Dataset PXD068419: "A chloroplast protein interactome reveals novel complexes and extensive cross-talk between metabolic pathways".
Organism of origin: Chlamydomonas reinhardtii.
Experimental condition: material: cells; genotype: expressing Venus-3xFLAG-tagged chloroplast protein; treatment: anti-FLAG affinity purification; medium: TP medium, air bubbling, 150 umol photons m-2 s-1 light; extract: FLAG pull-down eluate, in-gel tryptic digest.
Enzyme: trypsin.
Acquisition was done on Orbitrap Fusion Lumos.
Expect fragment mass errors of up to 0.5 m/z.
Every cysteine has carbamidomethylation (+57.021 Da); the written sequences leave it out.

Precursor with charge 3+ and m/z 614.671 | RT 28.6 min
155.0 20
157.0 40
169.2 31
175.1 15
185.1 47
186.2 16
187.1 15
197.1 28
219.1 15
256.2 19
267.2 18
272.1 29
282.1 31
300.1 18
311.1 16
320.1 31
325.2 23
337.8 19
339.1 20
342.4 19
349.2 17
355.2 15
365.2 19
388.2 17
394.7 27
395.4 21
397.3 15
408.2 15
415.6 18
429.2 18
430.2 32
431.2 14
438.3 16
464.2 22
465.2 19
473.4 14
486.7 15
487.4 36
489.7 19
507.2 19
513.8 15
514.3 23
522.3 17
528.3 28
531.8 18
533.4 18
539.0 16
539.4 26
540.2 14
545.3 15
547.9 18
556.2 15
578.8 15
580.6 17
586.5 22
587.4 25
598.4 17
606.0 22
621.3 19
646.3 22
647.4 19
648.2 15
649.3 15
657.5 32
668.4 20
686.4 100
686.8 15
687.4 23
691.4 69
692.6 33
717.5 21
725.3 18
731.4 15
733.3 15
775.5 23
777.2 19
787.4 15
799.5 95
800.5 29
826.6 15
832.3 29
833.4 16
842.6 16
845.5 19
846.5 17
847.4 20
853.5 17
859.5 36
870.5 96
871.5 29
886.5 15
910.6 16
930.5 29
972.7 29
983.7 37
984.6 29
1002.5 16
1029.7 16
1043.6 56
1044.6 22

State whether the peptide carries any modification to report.
No, nothing to report.

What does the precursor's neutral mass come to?
1840.991 Da, the result of (m/z minus 1.00728) times 3.

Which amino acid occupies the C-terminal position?
Arginine, R.

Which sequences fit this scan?
GTHGPLQPALALASQQPR
Assignment confidence: almost certain, 99%

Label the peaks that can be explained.
y6 686.4
y8 870.5
y7 799.5
b7 691.4
b11 1043.6
y9 983.7
b9 859.5
b7 M+1 692.6
b9^2 430.2
b6^2 282.1
y9 M+1 984.6
y7 M+1 800.5
y2 272.1
y8 M+1 871.5
y4 528.3
b11 M+1 1044.6
y6-H2O 668.4
b11^2 522.3
y8-NH3 853.5
y16^2 842.6
y1 175.1
b6-H2O 545.3

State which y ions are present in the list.
y1, y2, y4, y6, y7, y8, y9 and y16.

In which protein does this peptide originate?
PHD-type domain-containing protein (CHLRE_16g694208v5, A0A2K3CSE1), residues 2074 to 2091.